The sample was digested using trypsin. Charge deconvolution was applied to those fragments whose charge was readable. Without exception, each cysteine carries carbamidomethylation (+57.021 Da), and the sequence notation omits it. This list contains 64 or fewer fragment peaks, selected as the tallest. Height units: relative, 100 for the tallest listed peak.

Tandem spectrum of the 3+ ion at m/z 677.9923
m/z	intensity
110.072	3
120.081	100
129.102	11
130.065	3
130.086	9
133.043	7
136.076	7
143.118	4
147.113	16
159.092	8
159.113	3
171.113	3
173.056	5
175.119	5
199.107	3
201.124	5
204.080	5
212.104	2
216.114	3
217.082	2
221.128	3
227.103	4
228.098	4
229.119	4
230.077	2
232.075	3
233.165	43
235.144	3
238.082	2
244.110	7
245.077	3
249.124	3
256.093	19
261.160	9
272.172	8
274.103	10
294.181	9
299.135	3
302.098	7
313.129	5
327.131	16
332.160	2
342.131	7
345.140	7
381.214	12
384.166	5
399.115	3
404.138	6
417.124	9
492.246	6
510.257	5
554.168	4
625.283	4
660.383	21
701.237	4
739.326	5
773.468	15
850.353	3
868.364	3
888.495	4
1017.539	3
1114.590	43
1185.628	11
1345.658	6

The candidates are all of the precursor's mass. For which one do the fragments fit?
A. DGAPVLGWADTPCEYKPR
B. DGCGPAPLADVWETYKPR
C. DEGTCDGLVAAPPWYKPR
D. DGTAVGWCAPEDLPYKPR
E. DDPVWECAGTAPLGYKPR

D - DGTAVGWCAPEDLPYKPR.

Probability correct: 99%
Fragment ions: 133.043 is C(cam) immonium | 136.076 is Y immonium | 159.092 is W immonium | 173.056 is b2+ | 175.119 is y1+ | 256.093 is b3-H2O+ | 272.172 is y2+ | 274.103 is b3+ | 327.131 is b4-H2O+ | 342.131 is PED internal | 345.140 is b4+ | 404.138 is GWC internal | 660.383 is y5+ | 773.468 is y6+ | 888.495 is y7+ | 1017.539 is y8+ | 1114.590 is y9+ | 1185.628 is y10+ | 1345.658 is y11+